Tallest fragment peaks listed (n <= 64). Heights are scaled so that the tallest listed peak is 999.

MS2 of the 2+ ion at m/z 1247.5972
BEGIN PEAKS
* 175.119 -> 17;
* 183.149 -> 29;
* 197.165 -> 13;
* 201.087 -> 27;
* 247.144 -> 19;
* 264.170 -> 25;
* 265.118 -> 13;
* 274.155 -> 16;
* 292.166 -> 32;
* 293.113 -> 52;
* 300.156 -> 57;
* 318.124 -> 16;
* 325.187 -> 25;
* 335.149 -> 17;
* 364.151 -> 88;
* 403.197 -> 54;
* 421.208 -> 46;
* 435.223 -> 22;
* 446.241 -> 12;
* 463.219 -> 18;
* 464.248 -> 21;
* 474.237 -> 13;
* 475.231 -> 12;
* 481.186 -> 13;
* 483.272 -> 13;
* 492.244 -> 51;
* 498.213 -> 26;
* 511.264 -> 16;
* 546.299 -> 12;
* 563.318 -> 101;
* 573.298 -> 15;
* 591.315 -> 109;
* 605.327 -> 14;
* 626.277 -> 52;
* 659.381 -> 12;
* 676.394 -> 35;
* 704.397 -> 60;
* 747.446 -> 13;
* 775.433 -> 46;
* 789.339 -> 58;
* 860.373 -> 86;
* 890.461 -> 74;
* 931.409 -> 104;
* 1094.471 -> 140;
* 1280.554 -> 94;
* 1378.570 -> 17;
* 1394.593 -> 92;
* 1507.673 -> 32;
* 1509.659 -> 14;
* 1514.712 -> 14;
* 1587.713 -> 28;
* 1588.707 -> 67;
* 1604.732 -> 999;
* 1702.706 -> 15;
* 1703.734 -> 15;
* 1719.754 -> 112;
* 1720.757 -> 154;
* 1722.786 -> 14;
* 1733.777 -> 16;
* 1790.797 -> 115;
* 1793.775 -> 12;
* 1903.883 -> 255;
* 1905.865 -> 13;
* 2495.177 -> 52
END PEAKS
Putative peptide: KYEAVLADPLNWYAAYQYC(cam)R (99%)
Modified residues: carbamidomethylation on C19 | Theoretical neutral mass: 2493.1787 Da | Precursor mass error: +0.5 ppm | Bonds covered: 18 of 19 | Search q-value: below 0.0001
Fragment annotation:
- 175.119: y1
- 201.087: EA internal
- 264.170: a2
- 265.118: YE-28 internal
- 274.155: b2-18
- 292.166: b2
- 293.113: YE internal
- 300.156: EAV internal
- 318.124: y2-17
- 325.187: PLN internal
- 335.149: y2
- 364.151: YEA internal
- 403.197: b3-18
- 421.208: b3
- 463.219: YEAV internal
- 464.248: a4
- 474.237: b4-18
- 481.186: y3-17
- 492.244: b4
- 498.213: y3
- 511.264: PLNW internal
- 563.318: a5
- 573.298: b5-18
- 591.315: b5
- 626.277: y4
- 704.397: b6
- 775.433: b7
- 789.339: y5
- 860.373: y6
- 890.461: b8
- 931.409: y7
- 1094.471: y8
- 1280.554: y9
- 1394.593: y10
- 1507.673: y11
- 1587.713: y12-17
- 1604.732: y12
- 1719.754: y13
- 1720.757: y13 13C
- 1790.797: y14
- 1903.883: y15

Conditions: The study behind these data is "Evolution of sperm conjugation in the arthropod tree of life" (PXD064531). The sample: organism: Cuerna striata; material: spermatostyles (pooled from several males); extract: SDS-PAGE gel slice, in-gel tryptic digest; fraction: gel slice 4. Protease for the digest: trypsin. What were the spectra measured on? Orbitrap Fusion Lumos.